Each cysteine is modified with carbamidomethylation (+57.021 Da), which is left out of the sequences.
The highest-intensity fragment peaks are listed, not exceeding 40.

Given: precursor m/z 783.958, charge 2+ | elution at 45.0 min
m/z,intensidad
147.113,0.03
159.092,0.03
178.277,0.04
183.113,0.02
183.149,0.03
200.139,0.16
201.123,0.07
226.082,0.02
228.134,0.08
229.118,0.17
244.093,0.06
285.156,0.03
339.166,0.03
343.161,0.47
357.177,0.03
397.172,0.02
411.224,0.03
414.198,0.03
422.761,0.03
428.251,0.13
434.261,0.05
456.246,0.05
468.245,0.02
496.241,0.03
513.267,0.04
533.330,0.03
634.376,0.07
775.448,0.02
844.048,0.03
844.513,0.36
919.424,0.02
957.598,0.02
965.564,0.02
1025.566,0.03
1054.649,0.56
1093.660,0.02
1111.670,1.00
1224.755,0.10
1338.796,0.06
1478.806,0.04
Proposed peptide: VENIGPLPITVSSLK
Confidence in the match: 99%
Modifications: none
Explained intensity: 92%
Bond coverage: 10 of 14
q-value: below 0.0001
From protein: Transmembrane protein 131-like (TMEM131L, A2VDJ0)
Protein's organism: Homo sapiens
Measured neutral mass: 1565.901 Da
Residues the ladder does not order: V1-E2, P8-I9, S12-L14
Ion assignments: 1111.670 is y(11), 1054.649 is y(10), 343.161 is b(3), 844.513 is y(8), 229.118 is b(2), 200.139 is internal NI-CO, 428.251 is a(4), 1224.755 is y(12), 228.134 is internal NI, 201.123 is a(2), 634.376 is y(6), 1338.796 is y(13), 244.093 is internal EN, 456.246 is b(4), 434.261 is y(4), 513.267 is b(5), 147.113 is y(1), 496.241 is b(5)-NH3, 339.166 is internal ENI-H2O, 414.198 is internal ENIG, 357.177 is internal ENI, 422.761 is y(8)^2, 533.330 is y(5), 285.156 is internal NIG, 226.082 is internal EN-H2O, 957.598 is y(9), 1093.660 is y(11)-H2O, 775.448 is p-NH3^2

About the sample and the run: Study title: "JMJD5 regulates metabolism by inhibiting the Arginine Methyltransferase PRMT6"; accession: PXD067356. Species listed for the study: Homo sapiens and Mus musculus. Digestion was done with trypsin. MS2 spectra: HCD, acquired on Orbitrap Fusion Lumos.